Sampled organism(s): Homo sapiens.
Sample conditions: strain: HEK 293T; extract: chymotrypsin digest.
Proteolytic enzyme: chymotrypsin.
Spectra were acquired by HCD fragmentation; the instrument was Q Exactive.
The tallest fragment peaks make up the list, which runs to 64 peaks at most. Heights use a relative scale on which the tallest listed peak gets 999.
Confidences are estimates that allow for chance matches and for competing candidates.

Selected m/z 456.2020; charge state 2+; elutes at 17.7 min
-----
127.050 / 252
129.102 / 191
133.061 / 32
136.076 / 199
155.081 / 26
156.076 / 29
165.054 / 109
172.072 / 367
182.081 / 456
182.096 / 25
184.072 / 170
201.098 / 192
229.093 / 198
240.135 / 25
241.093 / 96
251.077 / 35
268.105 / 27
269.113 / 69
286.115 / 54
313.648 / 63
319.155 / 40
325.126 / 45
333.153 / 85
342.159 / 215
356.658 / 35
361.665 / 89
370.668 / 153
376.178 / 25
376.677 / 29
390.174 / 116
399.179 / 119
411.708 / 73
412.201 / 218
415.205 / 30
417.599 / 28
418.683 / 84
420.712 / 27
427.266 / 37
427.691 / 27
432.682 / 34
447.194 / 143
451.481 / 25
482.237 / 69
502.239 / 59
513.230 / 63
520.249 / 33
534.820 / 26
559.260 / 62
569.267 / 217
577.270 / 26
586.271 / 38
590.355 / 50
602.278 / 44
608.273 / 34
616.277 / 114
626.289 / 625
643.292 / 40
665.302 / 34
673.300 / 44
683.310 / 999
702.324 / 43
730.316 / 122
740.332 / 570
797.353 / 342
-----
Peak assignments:
mz,ion
182.081,y1
269.113,y2
482.237,y4
569.267,y5
626.289,y6
313.648,y6^2
683.310,y7
342.159,y7^2
740.332,y8
370.668,y8^2
797.353,y9
399.179,y9^2
427.691,y10^2
172.072,b3
229.093,b4
286.115,b5
586.271,b8
643.292,b9
730.316,b10
608.273,y6-H2O
665.302,y7-H2O
333.153,y7-H2O^2
361.665,y8-H2O^2
390.174,y9-H2O^2
418.683,y10-H2O^2
268.105,b5-H2O
325.126,b6-H2O
356.658,b10-H2O^2
201.098,a4
702.324,a10
447.194,precursor-H2O^2
136.076,immonium Y
Possible identities: {"GGGGGGSRGSY": "99%"}
Calculated mass: 910.3893 Da; Share of listed intensity explained: 74%; Backbone bonds with an ion: 10 of 10; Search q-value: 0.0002; Protein match: Heterogeneous nuclear ribonucleoprotein A3 (HNRNPA3, P51991); Residues: 250-260; Precursor neutral mass: 910.389 Da; Residues whose order the peaks leave open: none